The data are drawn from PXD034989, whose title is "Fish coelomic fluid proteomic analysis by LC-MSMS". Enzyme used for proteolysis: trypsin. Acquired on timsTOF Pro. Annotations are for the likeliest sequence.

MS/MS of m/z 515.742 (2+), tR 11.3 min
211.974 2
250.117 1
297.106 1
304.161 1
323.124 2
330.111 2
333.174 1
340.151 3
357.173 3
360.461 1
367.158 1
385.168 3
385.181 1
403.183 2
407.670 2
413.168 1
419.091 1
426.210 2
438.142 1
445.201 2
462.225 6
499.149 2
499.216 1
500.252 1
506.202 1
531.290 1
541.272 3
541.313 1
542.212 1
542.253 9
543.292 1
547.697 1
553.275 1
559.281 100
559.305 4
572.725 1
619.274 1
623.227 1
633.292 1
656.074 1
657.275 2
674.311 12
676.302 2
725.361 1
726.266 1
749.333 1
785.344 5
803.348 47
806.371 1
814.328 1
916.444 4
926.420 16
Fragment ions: 304.161 = y2; 462.225 = y4; 559.281 = y5; 674.311 = y6; 803.348 = y7; 916.444 = y8; 357.173 = b3; 445.201 = y4-NH3; 541.272 = y5-H2O; 542.253 = y5-NH3; 657.275 = y6-NH3; 785.344 = y7-H2O; 340.151 = b3-NH3; 385.168 = internal PSAE
Best match: NIEDPSAER (99%)
Modified residues: none
Monoisotopic mass: 1029.4727 Da
Intensity explained: 74%